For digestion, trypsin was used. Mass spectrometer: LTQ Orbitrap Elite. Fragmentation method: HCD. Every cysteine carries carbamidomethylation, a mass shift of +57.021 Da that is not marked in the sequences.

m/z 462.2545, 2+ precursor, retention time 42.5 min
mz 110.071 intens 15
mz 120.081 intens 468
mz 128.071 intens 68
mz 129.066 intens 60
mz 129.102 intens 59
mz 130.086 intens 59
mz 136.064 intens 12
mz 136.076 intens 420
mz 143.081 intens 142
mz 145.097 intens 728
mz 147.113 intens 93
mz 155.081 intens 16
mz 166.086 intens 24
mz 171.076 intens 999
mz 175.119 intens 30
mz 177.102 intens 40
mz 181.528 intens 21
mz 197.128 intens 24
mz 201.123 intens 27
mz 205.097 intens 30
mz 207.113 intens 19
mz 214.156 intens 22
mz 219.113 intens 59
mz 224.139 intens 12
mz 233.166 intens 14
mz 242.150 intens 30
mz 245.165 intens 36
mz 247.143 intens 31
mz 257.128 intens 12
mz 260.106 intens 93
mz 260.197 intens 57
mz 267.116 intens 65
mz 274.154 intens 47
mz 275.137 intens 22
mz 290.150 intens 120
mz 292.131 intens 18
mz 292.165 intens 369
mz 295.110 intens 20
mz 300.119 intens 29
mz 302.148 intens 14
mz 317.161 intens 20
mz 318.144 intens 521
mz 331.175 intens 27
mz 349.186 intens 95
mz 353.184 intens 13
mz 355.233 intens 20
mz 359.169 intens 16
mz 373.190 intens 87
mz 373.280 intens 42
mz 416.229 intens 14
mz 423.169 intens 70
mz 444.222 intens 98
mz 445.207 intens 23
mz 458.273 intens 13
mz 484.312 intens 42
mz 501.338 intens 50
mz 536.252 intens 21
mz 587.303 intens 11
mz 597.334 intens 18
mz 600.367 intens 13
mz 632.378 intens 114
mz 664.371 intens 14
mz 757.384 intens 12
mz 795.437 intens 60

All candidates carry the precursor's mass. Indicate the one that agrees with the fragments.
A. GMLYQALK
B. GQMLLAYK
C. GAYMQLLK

GAYMQLLK, labeled C. Totals of matched b and y ions: 3 for A, 1 for B and 9 for C.

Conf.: 0.99
Interpreted peaks:
  129.066 b2
  129.102 y1-H2O
  130.086 y1-NH3
  136.076 Imm-Y
  147.113 y1
  260.197 y2
  292.131 b3
  373.280 y3
  423.169 b4
  484.312 y4-NH3
  501.338 y4
  632.378 y5
  795.437 y6